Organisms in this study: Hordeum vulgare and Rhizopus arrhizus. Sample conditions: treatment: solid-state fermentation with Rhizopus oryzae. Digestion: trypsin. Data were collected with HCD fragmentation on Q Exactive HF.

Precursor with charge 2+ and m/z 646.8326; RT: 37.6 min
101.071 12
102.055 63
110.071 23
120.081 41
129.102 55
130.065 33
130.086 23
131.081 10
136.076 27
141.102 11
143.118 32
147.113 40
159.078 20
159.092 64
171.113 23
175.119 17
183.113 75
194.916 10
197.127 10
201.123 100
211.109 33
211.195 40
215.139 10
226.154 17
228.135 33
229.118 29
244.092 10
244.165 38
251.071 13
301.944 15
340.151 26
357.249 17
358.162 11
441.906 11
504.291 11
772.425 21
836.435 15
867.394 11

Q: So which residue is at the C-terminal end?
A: Residue: lysine (K).

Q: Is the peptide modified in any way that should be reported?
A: Yes, oxidation on M8.

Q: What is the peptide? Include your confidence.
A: EVEVGQFM[+15.9949]LPK
Assignment confidence: 0.99
Also possible: none

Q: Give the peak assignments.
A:
- y1 +K, 147.113
- y2 +P, 244.165
- y3 +L, 357.249
- y4 +M[+15.9949], 504.291
- y7 +GQF, 836.435
- b2 +EV, 229.118
- b3 +E, 358.162
- y1-H2O, 129.102
- y1-NH3, 130.086
- y2-H2O, 226.154
- b2-H2O, 211.109
- b3-H2O, 340.151
- a1, 102.055
- a2, 201.123
- imm(Q), 101.071
- imm(F), 120.081

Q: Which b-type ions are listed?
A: b2 and b3.